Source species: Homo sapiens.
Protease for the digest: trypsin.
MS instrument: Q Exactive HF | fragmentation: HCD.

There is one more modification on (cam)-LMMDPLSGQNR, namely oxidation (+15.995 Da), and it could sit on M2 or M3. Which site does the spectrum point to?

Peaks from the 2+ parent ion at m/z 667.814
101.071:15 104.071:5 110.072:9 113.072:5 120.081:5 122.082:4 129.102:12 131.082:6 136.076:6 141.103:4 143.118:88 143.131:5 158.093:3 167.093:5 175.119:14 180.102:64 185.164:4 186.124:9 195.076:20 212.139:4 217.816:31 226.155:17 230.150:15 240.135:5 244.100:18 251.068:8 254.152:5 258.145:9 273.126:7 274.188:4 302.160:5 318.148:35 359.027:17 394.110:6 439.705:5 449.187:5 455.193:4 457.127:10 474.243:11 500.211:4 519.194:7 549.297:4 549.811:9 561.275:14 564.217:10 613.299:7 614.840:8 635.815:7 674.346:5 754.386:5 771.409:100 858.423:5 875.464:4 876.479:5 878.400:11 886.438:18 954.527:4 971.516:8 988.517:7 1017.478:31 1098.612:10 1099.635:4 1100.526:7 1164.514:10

The modification is placed on M2, which gives (cam)-LM(ox)MDPLSGQNR. There is a fit between b2 at 318.148 and y9 at 1017.478 and M2, and none between b2 at 318.148 and y9 at 1017.478 and M3.

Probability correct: 0.90
Ion assignments: 101.071 is Imm-Q, 143.118 is a1, 158.093 is y1-NH3, 175.119 is y1, 240.135 is int(LSG-H2O), 254.152 is b2-CH4SO, 258.145 is int(LSG), 318.148 is b2, 394.110 is int(M(ox)MD), 449.187 is b3, 474.243 is y4, 561.275 is y5, 564.217 is b4, 635.815 is p-CH4SO++, 754.386 is y7-NH3, 771.409 is y7, 886.438 is y8, 1017.478 is y9, 1164.514 is y10